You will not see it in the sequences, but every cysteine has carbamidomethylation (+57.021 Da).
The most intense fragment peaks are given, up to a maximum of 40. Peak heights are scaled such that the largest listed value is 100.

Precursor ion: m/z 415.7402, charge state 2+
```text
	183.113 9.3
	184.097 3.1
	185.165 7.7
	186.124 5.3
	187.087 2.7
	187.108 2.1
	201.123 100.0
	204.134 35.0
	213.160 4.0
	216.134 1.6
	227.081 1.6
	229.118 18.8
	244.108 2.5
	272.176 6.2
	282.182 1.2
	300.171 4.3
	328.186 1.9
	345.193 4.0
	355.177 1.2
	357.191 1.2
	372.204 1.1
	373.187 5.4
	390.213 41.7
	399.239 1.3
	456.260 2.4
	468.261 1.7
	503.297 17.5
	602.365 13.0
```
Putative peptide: DLVLWGK
ID confidence: 90%
Other contenders: -
Mods: none; Chemical formula: C40H63N9O10; Mass error: -4.7 ppm; Share of listed intensity explained: 91%; Bonds covered: 4 of 6; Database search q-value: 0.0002; Species: Leishmania mexicana; Neutral mass: 829.466 Da; Residues whose order the peaks leave open: D1-L2, G6-K7
Marked peaks:
201.123  a2
390.213  y3
204.134  y2
229.118  b2
503.297  y4
602.365  y5
185.165  int(LV-CO)
272.176  int(LW-CO)
373.187  y3-NH3
186.124  y2-H2O
300.171  int(LW)
213.160  int(LV)
244.108  int(WG)
456.260  int(VLWG)
187.108  y2-NH3
328.186  b3
399.239  int(VLW)
357.191  int(LWG)
372.204  y3-H2O

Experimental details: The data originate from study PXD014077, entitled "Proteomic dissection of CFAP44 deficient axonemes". The sample derives from Leishmania mexicana MHOM/GT/2001/U1103. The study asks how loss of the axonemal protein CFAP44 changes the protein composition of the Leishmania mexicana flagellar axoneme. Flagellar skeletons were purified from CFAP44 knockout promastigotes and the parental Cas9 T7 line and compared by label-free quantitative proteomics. Conditions of this sample: strain: MHOM/GT/2001/U1103 Cas9 T7; material: flagellar skeletons (axonemes) of promastigotes; genotype: parental (Cas9 T7); extract: detergent- and salt-insoluble flagellar skeleton fraction. Cleavage enzyme: trypsin. Note that the data were acquired on Q Exactive with HCD fragmentation.